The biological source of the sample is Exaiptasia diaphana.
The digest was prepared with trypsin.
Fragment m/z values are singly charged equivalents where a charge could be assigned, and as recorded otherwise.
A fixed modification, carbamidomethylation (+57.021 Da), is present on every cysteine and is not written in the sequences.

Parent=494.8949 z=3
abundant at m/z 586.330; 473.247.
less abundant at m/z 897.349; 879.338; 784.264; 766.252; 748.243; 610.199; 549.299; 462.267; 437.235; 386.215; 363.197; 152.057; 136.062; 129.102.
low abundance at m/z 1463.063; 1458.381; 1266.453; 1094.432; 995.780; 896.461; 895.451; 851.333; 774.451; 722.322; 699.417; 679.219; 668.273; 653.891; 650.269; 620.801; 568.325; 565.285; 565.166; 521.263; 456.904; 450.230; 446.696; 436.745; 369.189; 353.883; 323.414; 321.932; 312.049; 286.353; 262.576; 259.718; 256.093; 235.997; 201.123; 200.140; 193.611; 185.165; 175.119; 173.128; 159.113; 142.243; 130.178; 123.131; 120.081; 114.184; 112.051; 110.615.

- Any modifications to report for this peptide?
  Yes, the peptide carries phosphorylation on S3.

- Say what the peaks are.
  175.12 is y1, 386.22 is y3, 193.61 is y3^2, 473.25 is y4, 586.33 is y5, 699.42 is y6, 610.20 is b5, 784.26 is b7, 897.35 is b8, 369.19 is y3-NH3, 568.33 is y5-H2O, 679.22 is b6-H2O, 766.25 is b7-H2O, 879.34 is b8-H2O, 173.13 is int SI-CO, 201.12 is int SI

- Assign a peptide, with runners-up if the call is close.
  RNS[Phospho]GDSSILSPNR
Estimated confidence: secure, 98%

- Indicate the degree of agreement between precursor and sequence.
  That is an error of +0.3 ppm, since the calculated m/z is 494.8947.

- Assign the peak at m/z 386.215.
  The signal at m/z 386.215 is annotated y3: the last 3 residues (PNR), charge 1+.